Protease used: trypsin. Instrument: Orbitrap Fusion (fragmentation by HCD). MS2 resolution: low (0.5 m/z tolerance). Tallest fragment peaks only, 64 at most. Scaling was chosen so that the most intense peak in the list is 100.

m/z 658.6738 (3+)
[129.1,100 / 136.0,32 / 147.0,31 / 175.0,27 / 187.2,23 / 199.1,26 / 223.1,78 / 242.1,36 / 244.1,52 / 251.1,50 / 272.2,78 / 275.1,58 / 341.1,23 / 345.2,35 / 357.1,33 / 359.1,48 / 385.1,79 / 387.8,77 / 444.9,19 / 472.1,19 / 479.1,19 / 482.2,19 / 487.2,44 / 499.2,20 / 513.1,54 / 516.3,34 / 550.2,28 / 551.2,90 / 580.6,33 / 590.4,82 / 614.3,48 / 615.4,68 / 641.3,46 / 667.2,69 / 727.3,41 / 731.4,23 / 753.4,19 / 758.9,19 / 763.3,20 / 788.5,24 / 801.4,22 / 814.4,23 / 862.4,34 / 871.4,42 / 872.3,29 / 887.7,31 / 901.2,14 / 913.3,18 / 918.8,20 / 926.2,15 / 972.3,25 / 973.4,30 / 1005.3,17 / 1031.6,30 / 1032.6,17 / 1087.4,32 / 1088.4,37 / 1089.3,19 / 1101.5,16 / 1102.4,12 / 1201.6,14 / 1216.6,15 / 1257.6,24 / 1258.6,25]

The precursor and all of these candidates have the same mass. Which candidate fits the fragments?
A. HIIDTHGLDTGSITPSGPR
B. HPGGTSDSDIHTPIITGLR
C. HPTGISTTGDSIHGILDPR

A

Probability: 99%
Labelled peaks:
175.0,y1 +R
272.2,y2 +P
513.1,y5 +PSG
614.3,y6 +T
727.3,y7 +I
814.4,y8 +S
871.4,y9 +G
972.3,y10 +T
487.2,y10++
1087.4,y11 +D
1257.6,y13 +GL
499.2,y15+++ +TH
862.4,y17++ +ID
918.8,y18++ +I
251.1,b2 +HI
479.1,b4 +ID
359.1,b6++ +TH
580.6,b11++
731.4,b14++ +SIT
223.1,a2
387.8,b7++ or b11+++
872.3,y9 iso1